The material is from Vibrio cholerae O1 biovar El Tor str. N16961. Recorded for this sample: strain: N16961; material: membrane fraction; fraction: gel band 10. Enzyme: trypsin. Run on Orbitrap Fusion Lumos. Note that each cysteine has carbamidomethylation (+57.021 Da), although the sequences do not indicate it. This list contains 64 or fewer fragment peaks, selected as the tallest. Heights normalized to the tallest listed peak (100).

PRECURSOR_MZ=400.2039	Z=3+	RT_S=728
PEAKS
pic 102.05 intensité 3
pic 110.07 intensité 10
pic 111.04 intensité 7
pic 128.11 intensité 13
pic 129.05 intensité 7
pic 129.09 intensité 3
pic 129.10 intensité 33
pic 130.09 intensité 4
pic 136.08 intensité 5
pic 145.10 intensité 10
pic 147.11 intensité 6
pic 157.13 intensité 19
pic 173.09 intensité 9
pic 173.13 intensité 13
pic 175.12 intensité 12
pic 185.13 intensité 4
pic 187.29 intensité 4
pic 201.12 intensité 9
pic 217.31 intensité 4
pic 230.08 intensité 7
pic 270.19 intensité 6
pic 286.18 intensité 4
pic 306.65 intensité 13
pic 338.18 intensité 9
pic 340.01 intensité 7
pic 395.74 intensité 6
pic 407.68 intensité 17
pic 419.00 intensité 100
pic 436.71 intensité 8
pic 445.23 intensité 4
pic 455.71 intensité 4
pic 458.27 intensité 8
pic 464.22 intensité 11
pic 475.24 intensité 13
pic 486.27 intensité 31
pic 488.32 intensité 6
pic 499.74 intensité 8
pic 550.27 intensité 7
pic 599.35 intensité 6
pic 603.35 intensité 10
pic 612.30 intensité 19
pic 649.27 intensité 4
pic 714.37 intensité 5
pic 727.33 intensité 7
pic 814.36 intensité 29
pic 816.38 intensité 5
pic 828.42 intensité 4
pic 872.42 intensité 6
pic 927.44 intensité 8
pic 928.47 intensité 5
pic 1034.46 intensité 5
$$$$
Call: VTAISDHHYR (99%)
Error: +0.7 ppm
Intensity explained: 35%
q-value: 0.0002
Organism: Vibrio cholerae
Fragment annotation:
110.07,imm. H
136.08,imm. Y
173.13,a2
175.12,y1
201.12,b2
306.65,y4++
338.18,y2
407.68,y6++
455.71,y7-NH3++
464.22,y7++
475.24,y3
499.74,y8++
550.27,y9++
612.30,y4
727.33,y5
814.36,y6
927.44,y7